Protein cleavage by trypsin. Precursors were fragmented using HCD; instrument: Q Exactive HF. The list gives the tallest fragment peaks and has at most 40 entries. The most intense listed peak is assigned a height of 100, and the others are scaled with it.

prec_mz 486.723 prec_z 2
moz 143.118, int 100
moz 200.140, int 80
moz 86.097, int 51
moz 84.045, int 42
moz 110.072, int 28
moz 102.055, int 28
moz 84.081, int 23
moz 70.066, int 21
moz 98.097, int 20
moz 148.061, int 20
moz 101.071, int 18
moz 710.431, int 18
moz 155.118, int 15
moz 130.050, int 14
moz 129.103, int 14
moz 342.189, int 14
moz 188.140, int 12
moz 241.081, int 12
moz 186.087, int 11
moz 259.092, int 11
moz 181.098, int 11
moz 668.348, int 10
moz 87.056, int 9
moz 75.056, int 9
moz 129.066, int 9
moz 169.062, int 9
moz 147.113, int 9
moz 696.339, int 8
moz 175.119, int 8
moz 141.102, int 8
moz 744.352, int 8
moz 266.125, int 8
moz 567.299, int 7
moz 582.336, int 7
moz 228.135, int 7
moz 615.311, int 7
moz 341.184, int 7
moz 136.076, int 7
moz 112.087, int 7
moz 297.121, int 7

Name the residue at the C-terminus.
Glutamate, symbol E.

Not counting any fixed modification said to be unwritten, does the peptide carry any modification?
No, none.

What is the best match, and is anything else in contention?
* GQRPQEEE: 0.98

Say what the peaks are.
y1 148.061
b2 186.087
b3 342.189
b5 567.299
b6 696.339
y1-H2O 130.050
y2-H2O 259.092
b2-NH3 169.062
a6 668.348
Imm-P 70.066
Imm-E-H2O 84.045
Imm-Q 101.071
Imm-E 102.055
Imm-R-NH3 112.087

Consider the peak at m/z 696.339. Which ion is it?
For m/z 696.339, the assignment is b6: the first 6 residues (GQRPQE), charge 1+.

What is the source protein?
12S seed storage protein CRA1 (CRA1, P15455), residues 264 to 271; number of other genes with the same peptide: 5.

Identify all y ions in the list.
y1.